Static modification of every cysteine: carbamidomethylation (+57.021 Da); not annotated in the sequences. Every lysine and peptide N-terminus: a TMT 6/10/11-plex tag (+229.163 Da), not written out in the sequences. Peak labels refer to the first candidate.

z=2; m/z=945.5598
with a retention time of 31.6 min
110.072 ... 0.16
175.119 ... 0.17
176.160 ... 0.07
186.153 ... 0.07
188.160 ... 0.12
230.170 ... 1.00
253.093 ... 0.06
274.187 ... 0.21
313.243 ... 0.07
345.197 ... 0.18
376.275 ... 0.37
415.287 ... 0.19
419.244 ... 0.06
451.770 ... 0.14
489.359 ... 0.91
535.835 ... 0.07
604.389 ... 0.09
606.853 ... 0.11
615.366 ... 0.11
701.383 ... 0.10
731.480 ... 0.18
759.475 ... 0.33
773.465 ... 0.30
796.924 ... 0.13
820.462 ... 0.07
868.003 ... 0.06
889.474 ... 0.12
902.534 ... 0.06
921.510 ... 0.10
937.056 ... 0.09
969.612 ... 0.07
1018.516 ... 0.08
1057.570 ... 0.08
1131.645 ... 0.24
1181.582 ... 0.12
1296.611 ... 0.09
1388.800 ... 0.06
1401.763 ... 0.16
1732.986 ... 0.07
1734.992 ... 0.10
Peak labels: cleaved tag (230.170); b1 (345.197); y1 (376.275); internal-GK (415.287); y2 (489.359); b6(2+) (535.835); y3 (604.389); b9(2+) (701.383); a3 (731.480); b3 (759.475); y10(2+) (773.465); y5 (820.462); y6 (921.510); parent-17(2+) (937.056); b5 (969.612); y8 (1131.645); b9 (1401.763)
Proposed sequence: N(+0.98)GKPITSEDIK
Assignment confidence: almost certain, 99%
Mods: deamidation on N1
Calculated monoisotopic mass: 1889.1078 Da
Explained intensity: 66%
Backbone bonds with an ion: 7 of 10
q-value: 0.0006
Taxon: Mus musculus
Stretches of unproven order: G2-K3, P4-I5, S7-E8

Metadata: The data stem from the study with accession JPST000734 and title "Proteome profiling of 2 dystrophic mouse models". Sample source (organism): Mus musculus. Experimental condition: strain: C57BL/6 background; material: tibialis anterior muscle; health: mixed: healthy and Duchenne muscular dystrophy models; multiplexed genotypes: wild type, mdx, mdx52 (3 mice each); fraction: IEF fraction 51. The protein sample was treated with trypsin for digestion. Note that the data were acquired on Q Exactive with HCD fragmentation.